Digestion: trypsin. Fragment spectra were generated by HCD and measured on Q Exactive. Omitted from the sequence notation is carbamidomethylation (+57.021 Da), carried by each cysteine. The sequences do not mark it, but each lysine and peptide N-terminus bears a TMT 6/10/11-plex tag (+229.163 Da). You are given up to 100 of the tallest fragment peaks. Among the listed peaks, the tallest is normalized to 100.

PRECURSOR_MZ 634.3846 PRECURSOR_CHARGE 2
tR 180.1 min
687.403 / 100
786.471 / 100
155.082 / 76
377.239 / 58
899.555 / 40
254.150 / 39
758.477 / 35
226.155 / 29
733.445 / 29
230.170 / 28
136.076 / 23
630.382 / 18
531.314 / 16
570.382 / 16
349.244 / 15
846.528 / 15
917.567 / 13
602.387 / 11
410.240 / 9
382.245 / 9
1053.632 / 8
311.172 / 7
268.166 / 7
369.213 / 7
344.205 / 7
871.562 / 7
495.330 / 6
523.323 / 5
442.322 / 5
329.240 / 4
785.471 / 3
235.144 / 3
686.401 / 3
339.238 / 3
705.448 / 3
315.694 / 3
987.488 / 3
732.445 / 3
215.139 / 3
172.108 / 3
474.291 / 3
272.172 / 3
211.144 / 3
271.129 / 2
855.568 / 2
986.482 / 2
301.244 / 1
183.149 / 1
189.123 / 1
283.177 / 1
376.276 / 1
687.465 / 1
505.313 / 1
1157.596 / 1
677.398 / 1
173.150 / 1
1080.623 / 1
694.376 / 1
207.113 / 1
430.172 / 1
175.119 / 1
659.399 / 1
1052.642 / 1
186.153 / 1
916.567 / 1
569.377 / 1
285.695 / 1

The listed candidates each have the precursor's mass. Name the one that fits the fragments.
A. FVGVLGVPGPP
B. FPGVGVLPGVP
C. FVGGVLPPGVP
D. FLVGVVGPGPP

The answer is B.

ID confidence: firm, 99%
What each peak is: y2+ (215.139); y4+ (369.213); b1+ (377.239); b2+ (474.291); b3+ (531.314); b4+ (630.382); b5+ (687.403); b6+ (786.471); b7+ (899.555); b9+ (1053.632); y3-H2O+ (254.150); a1+ (349.244); a4+ (602.387); a6+ (758.477); a7+ (871.562); int PG (155.082); int LP-CO (183.149); int LP (211.144); int LPG (268.166); int PGVG (311.172); int PGVGV (410.240); int PGVGVL (523.323); cleaved tag (230.170)